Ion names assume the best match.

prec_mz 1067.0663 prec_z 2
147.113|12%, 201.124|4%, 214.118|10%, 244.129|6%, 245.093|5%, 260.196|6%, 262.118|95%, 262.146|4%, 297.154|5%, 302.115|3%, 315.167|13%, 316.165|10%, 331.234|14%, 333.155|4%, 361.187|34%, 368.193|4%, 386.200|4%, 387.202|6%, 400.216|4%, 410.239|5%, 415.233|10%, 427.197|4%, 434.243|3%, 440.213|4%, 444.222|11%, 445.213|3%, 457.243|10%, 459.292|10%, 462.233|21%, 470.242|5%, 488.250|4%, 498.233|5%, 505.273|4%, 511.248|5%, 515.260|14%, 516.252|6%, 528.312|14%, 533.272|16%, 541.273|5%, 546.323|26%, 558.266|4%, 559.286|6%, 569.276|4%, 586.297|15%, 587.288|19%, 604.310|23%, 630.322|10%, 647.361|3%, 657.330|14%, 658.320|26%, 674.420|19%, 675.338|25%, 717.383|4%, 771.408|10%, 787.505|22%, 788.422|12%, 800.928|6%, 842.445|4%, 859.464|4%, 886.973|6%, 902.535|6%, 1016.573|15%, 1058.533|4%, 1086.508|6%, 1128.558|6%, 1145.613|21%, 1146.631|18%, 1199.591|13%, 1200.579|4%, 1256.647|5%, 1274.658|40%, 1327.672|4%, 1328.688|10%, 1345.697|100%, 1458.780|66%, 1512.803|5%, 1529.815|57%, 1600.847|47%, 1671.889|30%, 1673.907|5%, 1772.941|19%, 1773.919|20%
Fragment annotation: 147.113 -> y1 +K; 260.196 -> y2 +I; 331.234 -> y3 +A; 459.292 -> y5 +GA; 546.323 -> y6 +S; 674.420 -> y7 +K; 787.505 -> y8 +L; 902.535 -> y9 +D; 1016.573 -> y10 +N; 1145.613 -> y11 +E; 1274.658 -> y12 +E; 1345.697 -> y13 +A; 1458.780 -> y14 +L; 1529.815 -> y15 +A; 1600.847 -> y16 +A; 800.928 -> y16^2; 1671.889 -> y17 +A; 1772.941 -> y18 +T; 886.973 -> y18^2; 262.118 -> b2 +FN; 361.187 -> b3 +V; 462.233 -> b4 +T; 533.272 -> b5 +A; 604.310 -> b6 +A; 675.338 -> b7 +A; 788.422 -> b8 +L; 859.464 -> b9 +A; 528.312 -> y6-18; 1256.647 -> y12-18; 1327.672 -> y13-18; 1512.803 -> y15-17; 245.093 -> b2-17; 444.222 -> b4-18; 445.213 -> b4-17; 515.260 -> b5-18; 586.297 -> b6-18; 587.288 -> b6-17; 657.330 -> b7-18; 658.320 -> b7-17; 771.408 -> b8-17; 842.445 -> b9-17; 505.273 -> a5; 201.124 -> internal-VT; 214.118 -> internal-NV; 244.129 -> internal-TAA; 297.154 -> internal-NVT-18; 315.167 -> internal-NVT; 386.200 -> internal-NVTA
Putative IDs: {"FNVTAAALAEENDLKSGAAIK": "99%"}
Modifications: none; Elemental formula: C93H153N25O32; Calculated mass: 2132.1113 Da; Mass error: +3.1 ppm; Share of listed intensity explained: 81%; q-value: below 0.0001; Organism: Caulobacter vibrioides; Measured neutral mass: 2132.118 Da; Stretches of unproven order: F1-N2, G17-A18

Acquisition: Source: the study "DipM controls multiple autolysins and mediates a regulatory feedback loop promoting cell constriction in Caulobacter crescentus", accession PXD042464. Taxonomy: Caulobacter vibrioides. Formaldehyde-crosslinked cells grown in M2G with xylose were lysed (French press, Triton X-100), anti-FLAG magnetic bead pull-down, on-bead trypsin digestion, C18 cleanup, LC-MS/MS on Q Exactive Plus. The sample: strain: NA1000 derivative; material: cells; extract: anti-FLAG co-immunoprecipitation after formaldehyde crosslinking. The sample was digested using trypsin. Instrument: Q Exactive Plus, HCD.